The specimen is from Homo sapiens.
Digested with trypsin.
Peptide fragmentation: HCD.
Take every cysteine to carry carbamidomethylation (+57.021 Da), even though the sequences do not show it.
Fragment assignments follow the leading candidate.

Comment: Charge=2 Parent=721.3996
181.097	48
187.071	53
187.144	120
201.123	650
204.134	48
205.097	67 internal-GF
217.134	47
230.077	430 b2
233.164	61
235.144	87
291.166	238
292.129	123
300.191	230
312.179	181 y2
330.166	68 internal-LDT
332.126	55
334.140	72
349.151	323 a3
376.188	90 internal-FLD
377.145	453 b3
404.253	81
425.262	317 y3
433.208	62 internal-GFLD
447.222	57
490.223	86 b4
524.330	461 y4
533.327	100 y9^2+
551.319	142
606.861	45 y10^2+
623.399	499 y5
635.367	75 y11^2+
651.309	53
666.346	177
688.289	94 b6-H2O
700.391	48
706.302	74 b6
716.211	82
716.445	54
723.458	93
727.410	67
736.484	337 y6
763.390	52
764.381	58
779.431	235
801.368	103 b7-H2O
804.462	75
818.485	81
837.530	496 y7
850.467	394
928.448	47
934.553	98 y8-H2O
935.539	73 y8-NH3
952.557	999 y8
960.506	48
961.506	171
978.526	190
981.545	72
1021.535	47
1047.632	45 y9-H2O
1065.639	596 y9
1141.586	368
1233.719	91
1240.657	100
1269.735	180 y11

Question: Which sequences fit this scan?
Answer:
1. (+43.01)-EGFLDTLVVLHR	99%